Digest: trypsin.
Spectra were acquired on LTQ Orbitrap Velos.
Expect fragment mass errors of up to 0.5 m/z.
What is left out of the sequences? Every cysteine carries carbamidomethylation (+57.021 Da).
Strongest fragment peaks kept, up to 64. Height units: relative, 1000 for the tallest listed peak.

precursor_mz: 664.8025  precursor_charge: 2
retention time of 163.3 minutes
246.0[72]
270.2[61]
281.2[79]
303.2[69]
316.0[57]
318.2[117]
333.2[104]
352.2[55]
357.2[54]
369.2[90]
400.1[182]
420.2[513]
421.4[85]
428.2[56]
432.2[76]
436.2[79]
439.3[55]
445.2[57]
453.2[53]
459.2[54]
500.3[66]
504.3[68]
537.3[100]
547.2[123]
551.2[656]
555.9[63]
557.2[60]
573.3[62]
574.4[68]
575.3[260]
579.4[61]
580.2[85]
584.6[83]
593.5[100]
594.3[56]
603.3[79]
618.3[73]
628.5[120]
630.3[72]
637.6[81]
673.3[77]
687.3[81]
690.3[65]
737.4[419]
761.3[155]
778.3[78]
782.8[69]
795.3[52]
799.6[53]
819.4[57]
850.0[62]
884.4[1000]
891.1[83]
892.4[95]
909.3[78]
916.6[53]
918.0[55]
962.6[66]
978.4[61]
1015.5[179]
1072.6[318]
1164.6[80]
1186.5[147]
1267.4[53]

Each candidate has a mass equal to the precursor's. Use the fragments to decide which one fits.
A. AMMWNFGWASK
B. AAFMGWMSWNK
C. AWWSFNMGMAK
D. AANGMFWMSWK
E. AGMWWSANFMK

AANGMFWMSWK (D). Matched ions (b and y): 0 for A, 5 for B, 2 for C, 13 for D and 0 for E.

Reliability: 99%
Peak identities: 333.2: y2, 369.2: y5++, 420.2: y3, 421.4: y3 M+1, 428.2: b5-NH3, 445.2: b5, 551.2: y4, 574.4: b6-H2O, 575.3: b6-NH3, 737.4: y5, 761.3: b7-NH3, 778.3: b7, 884.4: y6, 892.4: b8-NH3, 909.3: b8, 978.4: b9-H2O, 1015.5: y7, 1072.6: y8, 1164.6: b10-H2O, 1186.5: y9